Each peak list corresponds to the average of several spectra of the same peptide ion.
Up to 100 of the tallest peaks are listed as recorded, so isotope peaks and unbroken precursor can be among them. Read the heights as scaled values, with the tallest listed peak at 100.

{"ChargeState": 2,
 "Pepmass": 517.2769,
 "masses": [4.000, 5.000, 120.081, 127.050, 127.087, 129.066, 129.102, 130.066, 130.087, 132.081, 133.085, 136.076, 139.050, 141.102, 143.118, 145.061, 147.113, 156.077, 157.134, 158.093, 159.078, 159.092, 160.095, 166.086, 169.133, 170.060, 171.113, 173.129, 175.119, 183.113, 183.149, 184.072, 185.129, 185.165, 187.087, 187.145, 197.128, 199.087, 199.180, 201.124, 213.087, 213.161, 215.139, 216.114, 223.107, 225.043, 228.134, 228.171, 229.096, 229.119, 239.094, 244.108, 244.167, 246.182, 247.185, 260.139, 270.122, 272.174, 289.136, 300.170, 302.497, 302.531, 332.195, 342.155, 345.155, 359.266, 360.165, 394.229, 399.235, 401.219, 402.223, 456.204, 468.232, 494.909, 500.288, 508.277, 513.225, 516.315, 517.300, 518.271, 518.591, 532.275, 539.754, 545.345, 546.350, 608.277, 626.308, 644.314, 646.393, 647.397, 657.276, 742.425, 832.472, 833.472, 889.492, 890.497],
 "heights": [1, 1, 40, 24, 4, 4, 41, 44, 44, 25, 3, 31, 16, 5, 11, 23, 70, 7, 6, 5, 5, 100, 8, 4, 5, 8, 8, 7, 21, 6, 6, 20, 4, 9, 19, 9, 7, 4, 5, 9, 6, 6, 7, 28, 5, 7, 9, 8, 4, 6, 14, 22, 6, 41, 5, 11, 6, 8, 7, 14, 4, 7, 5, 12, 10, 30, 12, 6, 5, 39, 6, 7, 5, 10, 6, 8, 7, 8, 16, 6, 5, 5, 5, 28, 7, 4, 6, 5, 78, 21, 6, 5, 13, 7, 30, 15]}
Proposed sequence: GSGWTWLVK
Est. probability: 99%
Lower-ranked matches: none found
Modified residues: none
Elemental formula: C50H72N12O12
Share of listed intensity explained: 58%
From protein: Superoxide dismutase [Fe] (sodB, P0AGD3)
Residues the ladder does not order: G1-S2
Marked peaks:
Imm-W	159.09
y5	646.39
y1	147.11
y1-NH3	130.09
y1-H2O	129.10
y2	246.18
int TWL	401.22
y3	359.27
y7	889.49
y4	545.35
int GW-CO	216.11
b2-H2O	127.05
b2	145.06
int GW	244.11
y5 13C	647.40
b3-H2O	184.07
y7 13C	890.50
int WL	300.17
y6	832.47
int GWT	345.16
int LV-CO	185.17
Imm-W 13C	160.10
int WL-CO	272.17
precursor-H2O(2+)	508.28
y2-H2O	228.17
y4 13C	546.35
y6 13C	833.47
int TWLV	500.29
int TWL 13C	402.22
b6-H2O	657.28
int LV	213.16
y2 13C	247.19
int WLV	399.24

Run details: The analysed material came from Escherichia coli. Fragmented using HCD.